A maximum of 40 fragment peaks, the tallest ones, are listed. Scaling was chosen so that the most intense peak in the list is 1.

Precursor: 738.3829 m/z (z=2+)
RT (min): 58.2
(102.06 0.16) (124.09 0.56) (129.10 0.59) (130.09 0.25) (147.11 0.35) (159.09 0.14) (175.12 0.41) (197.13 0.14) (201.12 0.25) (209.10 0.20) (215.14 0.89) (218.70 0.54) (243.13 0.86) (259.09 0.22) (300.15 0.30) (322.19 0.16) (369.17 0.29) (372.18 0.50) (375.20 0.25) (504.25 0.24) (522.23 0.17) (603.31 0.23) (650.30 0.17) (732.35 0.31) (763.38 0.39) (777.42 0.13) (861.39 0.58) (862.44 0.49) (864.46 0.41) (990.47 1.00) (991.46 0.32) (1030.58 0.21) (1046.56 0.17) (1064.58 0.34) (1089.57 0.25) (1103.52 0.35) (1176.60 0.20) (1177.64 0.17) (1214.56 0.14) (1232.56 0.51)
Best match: ADLSVQVIQMSER, probability 99%
Error: +4.2 ppm
Bonds covered: 7 of 12
Source protein: Paramyosin, long form (Prm, P35415)
Residues: 66-78
Residues the ladder does not order: A1-L3, V5-Q6, M10-E12
Fragment assignments: 102.06 (E immonium), 175.12 (y1), 300.15 (b3), 369.17 (b4-H2O), 522.23 (y4), 650.30 (y5), 763.38 (y6), 862.44 (y7), 1089.57 (y9), 1176.60 (y10)
Probably co-isolated: IEELEEEVEAER (2+, m/z 737.85): 243.13 (b2), 372.18 (b3), 375.20 (y3), 603.31 (y5), 732.35 (y6), 861.39 (y7), 1103.52 (y9), 1232.56 (y10)

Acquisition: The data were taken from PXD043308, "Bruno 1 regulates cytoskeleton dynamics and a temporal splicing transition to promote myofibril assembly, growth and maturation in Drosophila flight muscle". Source species: Drosophila melanogaster. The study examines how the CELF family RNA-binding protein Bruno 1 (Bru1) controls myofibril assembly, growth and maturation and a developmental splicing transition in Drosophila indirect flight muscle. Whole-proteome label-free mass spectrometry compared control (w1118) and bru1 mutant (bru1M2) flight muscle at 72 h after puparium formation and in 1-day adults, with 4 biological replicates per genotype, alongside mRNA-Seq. The sample: material: flight muscle. The protein sample was treated with trypsin for digestion. Note that the data were acquired on Q Exactive HF with HCD fragmentation.